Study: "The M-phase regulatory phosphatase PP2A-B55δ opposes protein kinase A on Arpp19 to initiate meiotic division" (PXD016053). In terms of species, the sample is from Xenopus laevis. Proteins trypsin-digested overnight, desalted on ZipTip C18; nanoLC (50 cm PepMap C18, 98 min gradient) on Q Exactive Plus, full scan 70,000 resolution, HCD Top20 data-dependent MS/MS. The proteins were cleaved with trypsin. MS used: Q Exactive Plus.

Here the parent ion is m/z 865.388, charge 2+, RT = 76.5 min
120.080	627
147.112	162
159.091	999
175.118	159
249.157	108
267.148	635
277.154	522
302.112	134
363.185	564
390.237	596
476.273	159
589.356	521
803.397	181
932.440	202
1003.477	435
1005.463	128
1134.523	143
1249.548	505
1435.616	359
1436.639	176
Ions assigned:
- y1, 175.118
- y6, 803.397
- y7, 932.440
- y8, 1003.477
- y9, 1134.523
- y10, 1249.548
- y11, 1435.616
- a2, 267.148
- int(WD), 302.112
- immonium F, 120.080
- immonium W, 159.091
Suggested sequence: FFWDMAEEEAWIR
Confidence: 99%
Modifications: none | Elemental formula: C82H108N18O22S | Calculated monoisotopic mass: 1728.7606 Da | Explained intensity: 60% | Cleavages seen: 7 of 12 | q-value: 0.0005 | Observed mass: 1728.761 Da | Residues the ladder does not order: E8-I12